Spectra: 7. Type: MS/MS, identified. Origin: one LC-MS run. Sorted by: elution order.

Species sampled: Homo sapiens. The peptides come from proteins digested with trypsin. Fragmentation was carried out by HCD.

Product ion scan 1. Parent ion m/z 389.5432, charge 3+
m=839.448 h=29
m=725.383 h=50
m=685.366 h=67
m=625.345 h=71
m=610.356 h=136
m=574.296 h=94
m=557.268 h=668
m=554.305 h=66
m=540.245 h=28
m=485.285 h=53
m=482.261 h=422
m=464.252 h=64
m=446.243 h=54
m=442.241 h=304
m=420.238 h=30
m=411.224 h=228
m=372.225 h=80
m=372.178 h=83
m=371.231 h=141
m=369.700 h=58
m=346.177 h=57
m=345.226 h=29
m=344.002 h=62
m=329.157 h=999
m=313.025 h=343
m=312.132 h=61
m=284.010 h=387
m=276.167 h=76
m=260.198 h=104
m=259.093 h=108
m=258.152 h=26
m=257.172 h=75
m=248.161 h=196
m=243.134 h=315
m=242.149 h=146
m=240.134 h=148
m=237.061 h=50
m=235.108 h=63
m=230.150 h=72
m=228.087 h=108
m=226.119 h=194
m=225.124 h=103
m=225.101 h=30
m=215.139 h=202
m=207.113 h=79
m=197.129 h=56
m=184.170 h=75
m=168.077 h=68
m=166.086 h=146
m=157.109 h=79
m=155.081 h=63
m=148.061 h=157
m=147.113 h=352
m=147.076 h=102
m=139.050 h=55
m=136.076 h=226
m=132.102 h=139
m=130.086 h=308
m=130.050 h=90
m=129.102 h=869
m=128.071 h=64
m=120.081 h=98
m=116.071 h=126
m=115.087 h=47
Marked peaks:
m/z 116.071: y2-NH3++
m/z 129.102: y1-H2O+
m/z 130.086: y1-NH3+
m/z 136.076: imm(Y)
m/z 147.113: y1+
m/z 207.113: internal-AY-CO
m/z 230.150: y2-H2O+
m/z 235.108: internal-AY
m/z 248.161: y2+
m/z 312.132: b3-NH3+
m/z 329.157: b3+
m/z 369.700: b7-H2O++
m/z 411.224: y3+
m/z 442.241: b4+
m/z 464.252: y4-H2O+
m/z 482.261: y4+
m/z 540.245: b5-NH3+
m/z 557.268: b5+
m/z 610.356: y5+
m/z 685.366: b6+
m/z 725.383: y6+
Sequence: RGDLDKAYTK, 99%
Precursor error: -1.2 ppm | Intensity explained: 54% | Cleavages seen: 7 of 9 | Protein: Exocyst complex component 1 (EXOC1, Q9NV70) | Precursor neutral mass: 1165.608 Da | Order not shown by the fragments: R1-D3

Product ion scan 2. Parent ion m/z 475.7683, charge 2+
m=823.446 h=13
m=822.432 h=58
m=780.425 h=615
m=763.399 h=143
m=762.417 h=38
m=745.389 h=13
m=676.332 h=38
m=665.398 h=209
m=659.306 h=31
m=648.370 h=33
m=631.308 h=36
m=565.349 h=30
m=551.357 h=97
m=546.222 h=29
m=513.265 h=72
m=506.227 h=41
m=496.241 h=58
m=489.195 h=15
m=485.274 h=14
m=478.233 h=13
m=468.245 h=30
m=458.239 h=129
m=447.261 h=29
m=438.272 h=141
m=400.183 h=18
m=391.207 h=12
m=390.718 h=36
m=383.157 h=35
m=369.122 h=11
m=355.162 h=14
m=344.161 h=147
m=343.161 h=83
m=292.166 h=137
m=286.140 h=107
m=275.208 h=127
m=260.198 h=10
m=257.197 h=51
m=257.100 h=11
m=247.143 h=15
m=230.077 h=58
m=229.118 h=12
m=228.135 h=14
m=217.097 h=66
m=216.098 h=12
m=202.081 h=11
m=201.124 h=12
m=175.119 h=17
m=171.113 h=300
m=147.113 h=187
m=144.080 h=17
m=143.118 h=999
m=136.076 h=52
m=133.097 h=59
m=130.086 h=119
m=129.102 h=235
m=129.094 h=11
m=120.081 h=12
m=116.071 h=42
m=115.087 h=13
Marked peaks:
m/z 129.102: y1-H2O+
m/z 130.086: y1-NH3+
m/z 136.076: imm(Y)
m/z 143.118: a2+
m/z 147.113: y1+
m/z 171.113: b2+
m/z 201.124: internal-LD-CO
m/z 202.081: internal-DN-CO
m/z 228.135: internal-NL
m/z 229.118: internal-LD
m/z 230.077: internal-DN
m/z 257.197: y2-H2O+
m/z 275.208: y2+
m/z 286.140: b3+
m/z 292.166: internal-YK
m/z 343.161: internal-LDN
m/z 383.157: b4-NH3+
m/z 390.718: y6++
m/z 400.183: b4+
m/z 438.272: y3+
m/z 447.261: y7++
m/z 485.274: a5+
m/z 496.241: b5-NH3+
m/z 506.227: internal-DNLY
m/z 513.265: b5+
m/z 551.357: y4+
m/z 648.370: y5-NH3+
m/z 659.306: b6-NH3+
m/z 665.398: y5+
m/z 676.332: b6+
m/z 762.417: y6-H2O+
m/z 763.399: y6-NH3+
m/z 780.425: y6+
Sequence: GLDNLYKK, 99%
Precursor error: -1.3 ppm | Intensity explained: 83% | Cleavages seen: 7 of 7 | Protein: Exocyst complex component 1 (EXOC1, Q9NV70) | Precursor neutral mass: 949.522 Da | Order not shown by the fragments: none

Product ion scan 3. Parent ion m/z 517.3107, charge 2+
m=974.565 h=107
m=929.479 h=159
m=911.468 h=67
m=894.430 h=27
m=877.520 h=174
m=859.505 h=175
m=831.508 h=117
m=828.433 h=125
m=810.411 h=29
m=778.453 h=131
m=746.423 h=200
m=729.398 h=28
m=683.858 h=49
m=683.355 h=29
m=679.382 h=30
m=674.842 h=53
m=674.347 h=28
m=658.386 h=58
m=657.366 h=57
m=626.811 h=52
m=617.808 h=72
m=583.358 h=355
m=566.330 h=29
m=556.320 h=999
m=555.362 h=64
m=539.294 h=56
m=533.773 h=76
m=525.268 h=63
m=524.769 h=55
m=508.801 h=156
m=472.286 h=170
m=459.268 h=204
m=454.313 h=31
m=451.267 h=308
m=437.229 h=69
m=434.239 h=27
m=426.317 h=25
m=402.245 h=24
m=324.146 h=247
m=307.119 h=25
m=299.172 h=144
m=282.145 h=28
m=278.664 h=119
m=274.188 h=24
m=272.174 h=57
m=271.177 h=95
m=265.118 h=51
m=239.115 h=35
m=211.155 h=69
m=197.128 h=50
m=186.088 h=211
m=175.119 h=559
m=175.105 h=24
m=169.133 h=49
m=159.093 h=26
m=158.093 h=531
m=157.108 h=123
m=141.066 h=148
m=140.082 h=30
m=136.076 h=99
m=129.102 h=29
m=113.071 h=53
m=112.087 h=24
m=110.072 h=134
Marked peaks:
m/z 112.087: imm(R-NH3)
m/z 136.076: imm(Y)
m/z 157.108: y1-H2O+
m/z 158.093: y1-NH3+
m/z 175.119: y1+
m/z 271.177: y2-NH3+
m/z 282.145: y4-NH3++
m/z 426.317: a4+
m/z 434.239: y3-NH3+
m/z 451.267: y3+
m/z 454.313: b4+
m/z 508.801: parent-NH3++
m/z 555.362: a5+
m/z 566.330: b5-NH3+
m/z 583.358: b5+
m/z 679.382: y5+
m/z 729.398: b6-NH3+
m/z 746.423: b6+
m/z 778.453: y6+
m/z 831.508: a7+
m/z 859.505: b7+
m/z 877.520: y7+
Sequence: RVVVEYLR, 99%
Precursor error: -1.1 ppm | Intensity explained: 44% | Cleavages seen: 7 of 7 | Protein: Exocyst complex component 3 (EXOC3, O60645) | Precursor neutral mass: 1032.607 Da | Order not shown by the fragments: none

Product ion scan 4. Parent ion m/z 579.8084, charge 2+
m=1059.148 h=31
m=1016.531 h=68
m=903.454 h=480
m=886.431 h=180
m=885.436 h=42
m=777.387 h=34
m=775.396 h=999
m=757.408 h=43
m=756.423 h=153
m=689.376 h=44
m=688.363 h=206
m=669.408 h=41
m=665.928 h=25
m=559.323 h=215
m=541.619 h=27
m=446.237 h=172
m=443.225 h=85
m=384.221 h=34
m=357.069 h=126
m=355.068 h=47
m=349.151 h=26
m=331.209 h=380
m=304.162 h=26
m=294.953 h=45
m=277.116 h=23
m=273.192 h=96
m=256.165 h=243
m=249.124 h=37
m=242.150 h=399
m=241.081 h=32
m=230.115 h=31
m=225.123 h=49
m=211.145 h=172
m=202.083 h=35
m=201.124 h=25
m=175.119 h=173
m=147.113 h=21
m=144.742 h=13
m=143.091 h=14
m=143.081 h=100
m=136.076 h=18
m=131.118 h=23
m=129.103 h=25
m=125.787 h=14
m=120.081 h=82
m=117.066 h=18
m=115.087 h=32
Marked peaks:
m/z 115.087: a2+
m/z 143.081: b2+
m/z 175.119: y1+
m/z 242.150: internal-IQ
m/z 256.165: b3+
m/z 331.209: y3+
m/z 384.221: b4+
m/z 443.225: y8-H2O++
m/z 446.237: y4+
m/z 559.323: y5+
m/z 688.363: y6+
m/z 775.396: y7+
m/z 885.436: b9+
m/z 886.431: y8-NH3+
m/z 903.454: y8+
m/z 1016.531: y9+
Sequence: AAIQSQ[Deamidated]LDGVR, 99%
Precursor error: -1.6 ppm | Intensity explained: 73% | Cleavages seen: 9 of 10 | Protein: Exocyst complex component 3 (EXOC3, O60645) | Precursor neutral mass: 1157.602 Da | Order not shown by the fragments: none

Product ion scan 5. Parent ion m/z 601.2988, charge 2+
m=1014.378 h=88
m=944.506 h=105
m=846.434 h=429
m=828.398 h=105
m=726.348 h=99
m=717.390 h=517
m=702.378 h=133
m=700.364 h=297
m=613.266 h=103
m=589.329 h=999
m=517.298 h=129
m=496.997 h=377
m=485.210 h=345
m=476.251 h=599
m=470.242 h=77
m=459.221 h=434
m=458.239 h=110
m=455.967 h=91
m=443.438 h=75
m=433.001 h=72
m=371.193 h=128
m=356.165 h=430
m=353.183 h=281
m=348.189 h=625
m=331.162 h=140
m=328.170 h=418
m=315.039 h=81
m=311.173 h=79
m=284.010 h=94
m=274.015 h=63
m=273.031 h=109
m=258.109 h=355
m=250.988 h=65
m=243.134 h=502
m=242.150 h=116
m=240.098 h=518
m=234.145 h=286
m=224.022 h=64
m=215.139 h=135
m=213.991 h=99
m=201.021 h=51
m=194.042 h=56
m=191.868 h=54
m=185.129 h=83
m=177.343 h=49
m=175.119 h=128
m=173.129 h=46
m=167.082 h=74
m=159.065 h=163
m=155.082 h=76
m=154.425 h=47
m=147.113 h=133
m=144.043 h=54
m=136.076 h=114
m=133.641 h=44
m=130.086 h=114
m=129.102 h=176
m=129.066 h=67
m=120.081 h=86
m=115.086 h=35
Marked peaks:
m/z 129.102: y1-H2O+
m/z 130.086: y1-NH3+
m/z 147.113: y1+
m/z 215.139: internal-IE-CO
m/z 234.145: y2+
m/z 240.098: internal-EQ-H2O
m/z 242.150: internal-QL
m/z 243.134: internal-IE
m/z 258.109: internal-EQ
m/z 328.170: a3+
m/z 331.162: y3-NH3+
m/z 348.189: y3+
m/z 353.183: internal-IEQ-H2O
m/z 356.165: b3+
m/z 371.193: internal-IEQ
m/z 458.239: y4-H2O+
m/z 459.221: y4-NH3+
m/z 476.251: y4+
m/z 485.210: b4+
m/z 589.329: y5+
m/z 613.266: b5+
m/z 700.364: y6-NH3+
m/z 717.390: y6+
m/z 726.348: b6+
m/z 846.434: y7+
Sequence: [Gln->pyro-Glu]-QMIEQLQNSK, 99%
Precursor error: +1.8 ppm | Intensity explained: 73% | Cleavages seen: 7 of 9 | Protein: Tuftelin (TUFT1, Q9NNX1) | Precursor neutral mass: 1200.583 Da | Order not shown by the fragments: Q1-I3

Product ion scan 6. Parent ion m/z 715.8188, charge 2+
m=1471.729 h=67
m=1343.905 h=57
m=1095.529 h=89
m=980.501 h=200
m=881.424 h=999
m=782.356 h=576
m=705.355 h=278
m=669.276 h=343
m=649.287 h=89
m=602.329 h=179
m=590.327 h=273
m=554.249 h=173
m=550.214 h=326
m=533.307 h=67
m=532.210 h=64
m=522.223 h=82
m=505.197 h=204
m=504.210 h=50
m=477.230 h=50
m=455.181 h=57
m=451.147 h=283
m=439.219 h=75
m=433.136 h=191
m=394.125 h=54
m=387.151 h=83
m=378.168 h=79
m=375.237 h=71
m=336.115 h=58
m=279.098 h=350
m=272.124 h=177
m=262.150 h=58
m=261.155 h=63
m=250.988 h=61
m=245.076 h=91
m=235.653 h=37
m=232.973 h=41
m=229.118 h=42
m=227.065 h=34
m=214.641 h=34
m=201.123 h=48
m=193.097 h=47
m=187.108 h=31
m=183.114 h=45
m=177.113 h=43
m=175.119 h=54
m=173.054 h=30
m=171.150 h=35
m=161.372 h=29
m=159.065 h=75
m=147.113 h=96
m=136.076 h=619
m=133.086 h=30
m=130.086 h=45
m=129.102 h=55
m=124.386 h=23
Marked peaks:
m/z 129.102: y1-H2O+
m/z 130.086: y1-NH3+
m/z 136.076: imm(Y)
m/z 147.113: y1+
m/z 173.054: b2+
m/z 201.123: internal-IN[Deamidated]-CO
m/z 229.118: internal-IN[Deamidated]
m/z 279.098: internal-DY
m/z 336.115: b3+
m/z 378.168: internal-YDV
m/z 394.125: internal-DYD
m/z 433.136: b4-H2O+
m/z 439.219: y3+
m/z 451.147: b4+
m/z 522.223: a5+
m/z 532.210: b5-H2O+
m/z 550.214: b5+
m/z 554.249: y4+
m/z 649.287: b6+
m/z 669.276: y5+
m/z 782.356: y6+
m/z 881.424: y7+
m/z 980.501: y8+
m/z 1095.529: y9+
Sequence: GDYDVVIN[Deamidated]DYEK, 99%
Precursor error: -1.3 ppm | Intensity explained: 67% | Cleavages seen: 9 of 11 | Protein: Exocyst complex component 2 (EXOC2, Q96KP1) | Precursor neutral mass: 1429.623 Da | Order not shown by the fragments: G1-D2, Y10-E11

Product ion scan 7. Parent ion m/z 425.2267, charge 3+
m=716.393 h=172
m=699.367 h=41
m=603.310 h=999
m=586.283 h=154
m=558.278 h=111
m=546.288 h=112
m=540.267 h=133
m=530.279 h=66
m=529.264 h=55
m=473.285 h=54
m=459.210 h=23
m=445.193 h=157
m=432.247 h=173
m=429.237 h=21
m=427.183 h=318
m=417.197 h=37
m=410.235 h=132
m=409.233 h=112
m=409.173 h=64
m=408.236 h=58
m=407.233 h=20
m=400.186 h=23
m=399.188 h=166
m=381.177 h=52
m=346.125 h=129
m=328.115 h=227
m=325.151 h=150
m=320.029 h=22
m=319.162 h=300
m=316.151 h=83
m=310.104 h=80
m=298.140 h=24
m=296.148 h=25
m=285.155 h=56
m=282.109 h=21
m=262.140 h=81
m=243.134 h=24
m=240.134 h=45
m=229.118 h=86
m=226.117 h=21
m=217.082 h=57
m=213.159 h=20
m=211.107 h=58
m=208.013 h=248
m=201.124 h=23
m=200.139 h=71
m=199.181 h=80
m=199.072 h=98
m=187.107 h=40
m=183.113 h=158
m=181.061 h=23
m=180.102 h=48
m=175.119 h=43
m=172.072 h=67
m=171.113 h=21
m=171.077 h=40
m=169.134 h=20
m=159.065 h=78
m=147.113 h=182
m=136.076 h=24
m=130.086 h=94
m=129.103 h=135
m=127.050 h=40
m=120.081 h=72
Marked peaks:
m/z 129.103: y1-H2O+
m/z 130.086: y1-NH3+
m/z 147.113: y1+
m/z 171.113: internal-IG
m/z 172.072: internal-GN
m/z 199.072: b2-H2O+
m/z 201.124: internal-EV-CO
m/z 211.107: internal-EV-H2O
m/z 213.159: internal-VL
m/z 217.082: b2+
m/z 229.118: internal-EV
m/z 262.140: y2+
m/z 285.155: internal-IGN
m/z 298.140: internal-SEV-H2O
m/z 316.151: internal-SEV
m/z 319.162: y3+
m/z 328.115: b3-H2O+
m/z 346.125: b3+
m/z 400.186: internal-NLGD
m/z 417.197: a4+
m/z 427.183: b4-H2O+
m/z 429.237: internal-SEVL
m/z 432.247: y4+
m/z 445.193: b4+
m/z 529.264: y5-NH3+
m/z 530.279: a5+
m/z 540.267: b5-H2O+
m/z 546.288: y5+
m/z 558.278: b5+
m/z 586.283: y6-NH3+
m/z 603.310: y6+
m/z 699.367: y7-NH3+
m/z 716.393: y7+
Sequence: ESEVLIGNLGDK, 99%
Precursor error: +1.7 ppm | Intensity explained: 68% | Cleavages seen: 10 of 11 | Protein: Exocyst complex component 4 (EXOC4, Q96A65) | Precursor neutral mass: 1272.658 Da | Order not shown by the fragments: E1-S2